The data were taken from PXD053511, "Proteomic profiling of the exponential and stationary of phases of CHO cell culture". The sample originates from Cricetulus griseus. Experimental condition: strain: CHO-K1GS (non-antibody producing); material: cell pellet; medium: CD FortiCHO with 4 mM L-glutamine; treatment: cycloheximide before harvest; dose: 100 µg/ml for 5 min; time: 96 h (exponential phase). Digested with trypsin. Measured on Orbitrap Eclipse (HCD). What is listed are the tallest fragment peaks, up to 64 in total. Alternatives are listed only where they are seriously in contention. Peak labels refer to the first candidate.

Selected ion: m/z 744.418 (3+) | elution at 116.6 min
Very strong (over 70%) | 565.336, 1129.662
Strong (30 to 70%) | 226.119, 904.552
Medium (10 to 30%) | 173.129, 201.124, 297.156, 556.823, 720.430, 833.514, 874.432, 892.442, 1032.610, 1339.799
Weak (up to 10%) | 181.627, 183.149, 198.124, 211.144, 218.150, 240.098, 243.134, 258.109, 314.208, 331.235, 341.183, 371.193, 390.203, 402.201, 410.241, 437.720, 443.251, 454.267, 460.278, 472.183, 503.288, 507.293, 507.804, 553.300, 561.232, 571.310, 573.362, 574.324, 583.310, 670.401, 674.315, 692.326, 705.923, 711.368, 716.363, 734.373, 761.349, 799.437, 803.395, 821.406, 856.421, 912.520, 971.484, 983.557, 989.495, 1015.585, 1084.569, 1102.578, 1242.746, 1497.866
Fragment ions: 218.150 y2+, 331.235 y3+, 460.278 y4+, 573.362 y5+, 720.430 y6+, 833.514 y7+, 904.552 y8+, 1032.610 y9+, 1129.662 y10+, 565.336 y10++, 1242.746 y11+, 1339.799 y12+, 670.401 y12++, 705.923 y13++, 1497.866 y14+, 201.124 b2+, 314.208 b3+, 443.251 b4+, 571.310 b5+, 734.373 b6+, 821.406 b7+, 892.442 b8+, 989.495 b9+, 1102.578 b10+, 1015.585 y9-NH3+, 507.804 y9-H2O++, 556.823 y10-NH3++, 553.300 b5-H2O+, 716.363 b6-H2O+, 803.395 b7-H2O+, 874.432 b8-H2O+, 971.484 b9-H2O+, 1084.569 b10-H2O+, 173.129 a2+, 183.149 internal PL-CO, 198.124 internal PQ-CO, 211.144 internal PL, 226.119 internal PQ, 240.098 internal EQ-H2O, 243.134 internal IE, 258.109 internal EQ, 297.156 internal PQA, 371.193 internal IEQ, 390.203 internal FLE, 410.241 internal LPQA, 503.288 internal IFLE, 507.293 internal PLPQA
Candidate: SLIEQYSAPLPQAIFLELAK, 0.99
Modified residues: none
Molecular formula: C105H167N23O30
Intensity explained: 90%
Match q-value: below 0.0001
Neutral mass: 2230.232 Da
Residues the ladder does not order: S1-L2, A19-K20